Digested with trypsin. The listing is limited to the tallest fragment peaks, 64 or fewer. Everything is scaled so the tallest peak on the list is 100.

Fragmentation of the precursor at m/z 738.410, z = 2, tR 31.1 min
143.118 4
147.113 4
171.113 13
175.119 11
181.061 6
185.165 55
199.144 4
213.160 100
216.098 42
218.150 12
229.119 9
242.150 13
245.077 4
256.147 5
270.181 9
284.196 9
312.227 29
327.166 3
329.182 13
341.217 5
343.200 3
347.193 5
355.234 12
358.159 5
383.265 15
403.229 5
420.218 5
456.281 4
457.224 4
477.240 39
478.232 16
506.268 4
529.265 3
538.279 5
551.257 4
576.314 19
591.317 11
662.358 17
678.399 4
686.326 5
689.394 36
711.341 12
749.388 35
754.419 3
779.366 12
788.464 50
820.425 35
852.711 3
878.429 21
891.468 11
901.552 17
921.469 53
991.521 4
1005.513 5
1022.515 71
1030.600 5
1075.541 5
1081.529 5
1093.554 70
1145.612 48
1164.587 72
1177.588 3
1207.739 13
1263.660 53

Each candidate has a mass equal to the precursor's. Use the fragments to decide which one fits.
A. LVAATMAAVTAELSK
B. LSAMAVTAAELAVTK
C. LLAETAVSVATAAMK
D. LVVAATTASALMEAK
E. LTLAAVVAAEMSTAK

D = LVVAATTASALMEAK. Matched b and y ions: 6 for A, 1 for B, 1 for C, 16 for D and 2 for E.

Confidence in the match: 0.99
Fragment assignments: 213.16 -> b2, 1164.59 -> y12, 1022.52 -> y10, 1093.55 -> y11, 185.17 -> a2, 1263.66 -> y13, 921.47 -> y9, 749.39 -> y7, 820.43 -> y8, 312.23 -> b3, 662.36 -> y6, 478.23 -> y4, 383.27 -> b4, 171.11 -> internal VA, 242.15 -> internal VAA, 329.18 -> y3-H2O, 218.15 -> y2, 591.32 -> y5, 270.18 -> internal VVA, 341.22 -> internal VVAA, 1075.54 -> y11-H2O, 347.19 -> y3, 538.28 -> y11-H2O 2+, 199.14 -> internal VV, 143.12 -> internal VA-CO, 147.11 -> y1, 343.20 -> internal VAAT